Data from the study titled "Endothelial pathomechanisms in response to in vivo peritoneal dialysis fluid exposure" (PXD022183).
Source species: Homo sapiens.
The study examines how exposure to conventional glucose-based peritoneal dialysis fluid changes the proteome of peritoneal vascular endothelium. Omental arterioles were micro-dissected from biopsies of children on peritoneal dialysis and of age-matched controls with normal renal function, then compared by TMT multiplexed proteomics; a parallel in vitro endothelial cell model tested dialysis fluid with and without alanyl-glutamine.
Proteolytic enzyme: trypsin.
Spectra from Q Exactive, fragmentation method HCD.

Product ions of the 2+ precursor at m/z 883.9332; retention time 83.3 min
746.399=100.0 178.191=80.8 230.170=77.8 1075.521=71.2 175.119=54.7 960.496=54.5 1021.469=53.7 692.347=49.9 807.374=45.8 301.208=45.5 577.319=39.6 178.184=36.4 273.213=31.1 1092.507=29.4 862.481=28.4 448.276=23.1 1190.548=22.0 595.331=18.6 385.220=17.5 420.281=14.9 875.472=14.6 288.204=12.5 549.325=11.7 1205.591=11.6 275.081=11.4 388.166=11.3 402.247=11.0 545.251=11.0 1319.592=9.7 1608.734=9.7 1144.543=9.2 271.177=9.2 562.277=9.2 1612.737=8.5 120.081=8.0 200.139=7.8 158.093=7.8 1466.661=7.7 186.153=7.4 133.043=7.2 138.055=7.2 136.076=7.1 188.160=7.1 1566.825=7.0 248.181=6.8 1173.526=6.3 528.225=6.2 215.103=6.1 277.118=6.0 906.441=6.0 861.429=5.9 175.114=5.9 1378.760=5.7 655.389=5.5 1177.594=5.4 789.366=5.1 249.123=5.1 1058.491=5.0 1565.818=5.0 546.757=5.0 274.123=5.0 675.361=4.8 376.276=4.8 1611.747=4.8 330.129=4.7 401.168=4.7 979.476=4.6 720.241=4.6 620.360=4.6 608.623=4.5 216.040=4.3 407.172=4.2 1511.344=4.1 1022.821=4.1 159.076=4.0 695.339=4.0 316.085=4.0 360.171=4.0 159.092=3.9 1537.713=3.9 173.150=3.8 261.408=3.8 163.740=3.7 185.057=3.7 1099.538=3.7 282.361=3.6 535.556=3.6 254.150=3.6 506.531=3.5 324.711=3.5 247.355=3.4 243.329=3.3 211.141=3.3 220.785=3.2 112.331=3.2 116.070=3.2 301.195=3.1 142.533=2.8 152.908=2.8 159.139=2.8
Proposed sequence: [TMT6plex]-AFEN[Deamidated]DVDALC[Carbamidomethyl]NLR
Match confidence: 0.99
Modifications: a TMT 6/10/11-plex tag on the N-terminus, deamidation on N4 and carbamidomethylation on C10
Elemental formula: C72[13C]4H120N19[15N]O26S
Calculated monoisotopic mass: 1765.8508 Da
Error: +0.6 ppm
Intensity explained: 69%
Bonds covered: 12 of 12
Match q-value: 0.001
Neutral mass: 1765.852 Da
Order taken from the database: none
Peaks accounted for:
120.081 F immonium
133.043 C(cam) immonium
158.093 y1-NH3
175.119 y1
215.103 DV internal
230.170 tag ion
249.123 FE-CO internal
271.177 y2-NH3
273.213 a1
274.123 LC[Carbamidomethyl] internal
275.081 C[Carbamidomethyl]N internal
277.118 FE internal
288.204 y2
301.208 b1
330.129 N[Deamidated]DV internal
385.220 y3-NH3
388.166 LC[Carbamidomethyl]N internal
401.168 DVDA internal
402.247 y3
420.281 a2
448.276 b2
545.251 y4-NH3
549.325 a3
562.277 y4
577.319 b3
675.361 y5
692.347 b4
746.399 y6
789.366 b5-H2O
807.374 b5
861.429 y7
906.441 b6
960.496 y8
1021.469 b7
1058.491 y9-NH3
1075.521 y9
1092.507 b8
1173.526 y10-NH3
1177.594 a9
1190.548 y10
1205.591 b9
1319.592 y11
1466.661 y12